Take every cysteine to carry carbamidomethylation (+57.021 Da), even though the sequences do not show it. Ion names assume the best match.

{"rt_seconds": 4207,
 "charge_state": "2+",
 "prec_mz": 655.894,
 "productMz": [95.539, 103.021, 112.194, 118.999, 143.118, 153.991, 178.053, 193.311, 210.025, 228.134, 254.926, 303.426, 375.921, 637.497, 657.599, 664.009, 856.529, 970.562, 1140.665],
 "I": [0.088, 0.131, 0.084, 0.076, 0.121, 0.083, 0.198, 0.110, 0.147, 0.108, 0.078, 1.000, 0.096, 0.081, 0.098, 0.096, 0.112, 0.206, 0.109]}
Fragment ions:
- a2, 143.118
- b3, 228.134
- y7, 856.529
- y8, 970.562
- y10, 1140.665
Top candidate: AVGLNDLVQILR (90%)
Mods: none
Molecular formula: C58H103N17O17
Theoretical neutral mass: 1309.7718 Da
Source protein: U3 small nucleolar RNA-associated protein 14 homolog A (Dvir\GJ13870, B4LH91)
Organism: Drosophila virilis
Measured neutral mass: 1309.773 Da
Residues whose order the peaks leave open: A1-V2, D6-R12

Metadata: Species: Drosophila virilis. Sample details: treatment: FLAG pull-down of MSL2vir-FLAG; extract: anti-FLAG affinity purification, on-bead tryptic digest. The protease used was trypsin. Which instrument and fragmentation? Q Exactive HF and HCD.